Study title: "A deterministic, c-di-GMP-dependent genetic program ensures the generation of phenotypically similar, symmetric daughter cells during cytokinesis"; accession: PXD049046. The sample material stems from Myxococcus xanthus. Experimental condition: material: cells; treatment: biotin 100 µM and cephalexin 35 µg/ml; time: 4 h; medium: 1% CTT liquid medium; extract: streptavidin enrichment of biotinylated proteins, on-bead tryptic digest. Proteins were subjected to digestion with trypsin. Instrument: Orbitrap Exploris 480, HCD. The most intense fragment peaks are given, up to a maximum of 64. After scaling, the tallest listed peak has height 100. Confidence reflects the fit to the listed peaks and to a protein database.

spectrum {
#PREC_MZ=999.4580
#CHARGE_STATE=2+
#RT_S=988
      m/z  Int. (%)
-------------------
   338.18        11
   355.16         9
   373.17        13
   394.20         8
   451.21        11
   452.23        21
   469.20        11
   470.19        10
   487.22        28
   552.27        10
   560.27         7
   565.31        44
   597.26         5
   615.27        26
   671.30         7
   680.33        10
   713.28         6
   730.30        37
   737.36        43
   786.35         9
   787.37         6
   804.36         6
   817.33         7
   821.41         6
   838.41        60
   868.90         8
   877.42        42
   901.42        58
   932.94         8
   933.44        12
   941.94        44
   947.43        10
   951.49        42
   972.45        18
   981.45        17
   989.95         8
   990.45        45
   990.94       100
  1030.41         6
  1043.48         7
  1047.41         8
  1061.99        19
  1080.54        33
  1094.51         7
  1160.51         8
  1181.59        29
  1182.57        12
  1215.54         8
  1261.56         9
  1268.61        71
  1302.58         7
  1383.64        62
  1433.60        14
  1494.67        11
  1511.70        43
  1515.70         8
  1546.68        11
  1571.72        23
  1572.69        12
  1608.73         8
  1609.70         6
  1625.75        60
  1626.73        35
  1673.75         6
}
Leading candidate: DEKNQDSTELTGDINYR (prob. 99%)
Modified residues: none
Error: +2.0 ppm
Matched intensity: 76%
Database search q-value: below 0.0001
Observed mass: 1996.901 Da
Peak labels: y2 338.18, b3-H2O 355.16, b3 373.17, y3 452.23, b4-H2O 469.20, b4-NH3 470.19, b4 487.22, y4 565.31, b5-H2O 597.26, b5 615.27, y5 680.33, b6-NH3 713.28, b6 730.30, y6 737.36, y14-H2O²⁺ 804.36, b7 817.33, y7 838.41, y15-NH3²⁺ 868.90, y15²⁺ 877.42, y16-H2O²⁺ 932.94, y16-NH3²⁺ 933.44, y16²⁺ 941.94, y8 951.49, precursor-H2O²⁺ 990.45, precursor-NH3²⁺ 990.94, b9-NH3 1030.41, b9 1047.41, y9 1080.54, b10 1160.51, y10 1181.59, b11 1261.56, y11 1268.61, y12 1383.64, b13 1433.60, y13-NH3 1494.67, y13 1511.70, b14 1546.68, y14-NH3 1608.73, y14 1625.75